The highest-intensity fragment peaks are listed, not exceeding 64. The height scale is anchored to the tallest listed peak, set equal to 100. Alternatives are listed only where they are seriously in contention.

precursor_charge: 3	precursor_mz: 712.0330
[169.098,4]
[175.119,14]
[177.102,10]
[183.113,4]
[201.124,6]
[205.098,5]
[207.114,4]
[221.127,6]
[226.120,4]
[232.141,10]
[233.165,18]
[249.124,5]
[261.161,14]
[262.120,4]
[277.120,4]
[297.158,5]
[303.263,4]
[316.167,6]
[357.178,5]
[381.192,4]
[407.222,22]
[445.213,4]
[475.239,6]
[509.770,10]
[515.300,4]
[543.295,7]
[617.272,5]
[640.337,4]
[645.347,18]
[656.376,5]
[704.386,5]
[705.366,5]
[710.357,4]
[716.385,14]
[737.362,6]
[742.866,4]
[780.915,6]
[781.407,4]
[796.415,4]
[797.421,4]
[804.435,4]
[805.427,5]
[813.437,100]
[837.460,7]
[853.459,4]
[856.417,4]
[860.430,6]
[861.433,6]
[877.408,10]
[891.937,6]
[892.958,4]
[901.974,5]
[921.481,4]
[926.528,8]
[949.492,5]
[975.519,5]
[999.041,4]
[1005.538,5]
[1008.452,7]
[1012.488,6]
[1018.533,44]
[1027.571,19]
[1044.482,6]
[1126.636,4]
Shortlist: {"IFMEK(+56.03)GDMVTLPAGIYHR": "75%"}
Neutral mass: 2133.077 Da
What each peak is: [(169.098, "internal-PA"), (175.119, "y1"), (183.113, "internal-VT-H2O"), (201.124, "internal-VT"), (226.120, "internal-PAG"), (233.165, "a2"), (261.161, "b2"), (357.178, "internal-K(+56.03)GD"), (407.222, "y7(2+)"), (445.213, "internal-MEK(+56.03)"), (475.239, "y3"), (645.347, "y5"), (705.366, "b5"), (716.385, "y6"), (796.415, "y7-NH3"), (797.421, "y7-NH3 iso1"), (813.437, "y7"), (877.408, "b7"), (926.528, "y8"), (1008.452, "b8"), (1027.571, "y9"), (1126.636, "y10")]

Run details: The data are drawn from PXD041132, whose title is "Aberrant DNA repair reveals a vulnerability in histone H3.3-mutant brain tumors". Sample origin: Homo sapiens. Sample conditions: strain: U2OS; material: cells (histone gel bands from total extract). Enzymatic digestion was performed using trypsin. Mass spectrometer Q Exactive HF, fragmentation HCD.